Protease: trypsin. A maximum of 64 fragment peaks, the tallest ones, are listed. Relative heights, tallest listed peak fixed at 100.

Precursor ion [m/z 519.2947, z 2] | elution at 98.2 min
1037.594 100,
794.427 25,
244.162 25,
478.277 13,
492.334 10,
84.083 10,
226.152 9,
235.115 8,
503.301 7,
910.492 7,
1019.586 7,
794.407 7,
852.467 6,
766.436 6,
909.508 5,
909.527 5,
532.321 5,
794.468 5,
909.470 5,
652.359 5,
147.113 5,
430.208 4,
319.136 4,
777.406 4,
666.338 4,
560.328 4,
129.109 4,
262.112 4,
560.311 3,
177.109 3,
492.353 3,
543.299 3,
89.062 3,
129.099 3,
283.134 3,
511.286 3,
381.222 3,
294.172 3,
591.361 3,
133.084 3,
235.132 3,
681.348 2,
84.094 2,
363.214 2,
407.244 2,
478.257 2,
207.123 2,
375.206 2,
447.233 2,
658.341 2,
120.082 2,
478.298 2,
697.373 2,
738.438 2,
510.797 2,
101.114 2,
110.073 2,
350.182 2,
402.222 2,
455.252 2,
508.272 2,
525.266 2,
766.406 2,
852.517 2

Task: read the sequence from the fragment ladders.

The precursor m/z of 519.2947 at charge 2+ translates to a neutral mass of 1036.575 Da.

Series: y; read from: C-terminus; start: water plus a proton (19.018):
y1 147.113: +128.095 = K
y2 244.162: +97.049 = P
y3 381.222: +137.060 = H
y4 478.277: +97.055 = P
y5 591.361: +113.084 = L/I
y6 738.438: +147.077 = F
y7 852.467: +114.029 = N
y8 909.508: +57.041 = G
Intact peptide (MH+) less the final y ion: 128.07 = K

Stepping through the b ions from the N-terminus, beginning from a proton (1.007):
b 447.233: +446.226 = a stretch that the mass alone does not identify
b 560.311: +113.078 = L/I
b 794.427: +234.116 = a gap that could be A + Y, or F + S, or H + P
Step from the last b ion to MH+ less water: 225.14 = a gap that could be K + P

The spectrum matches KGNFIPHPK, whose calculated mass is 1036.582 Da. The ladders do not distinguish L from I.

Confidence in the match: 99%
What each peak is:
794.427: b7
244.162: y2
478.277: y4
852.467: y7
766.436: a7
909.508: y8
532.321: a5
147.113: y1
430.208: b4-NH3
319.136: internal GNF
777.406: b7-NH3
560.311: b5
543.299: b5-NH3
381.222: y3
591.361: y5
363.214: y3-H2O
447.233: b4
120.082: immonium F
738.438: y6
110.073: immonium H
455.252: y8++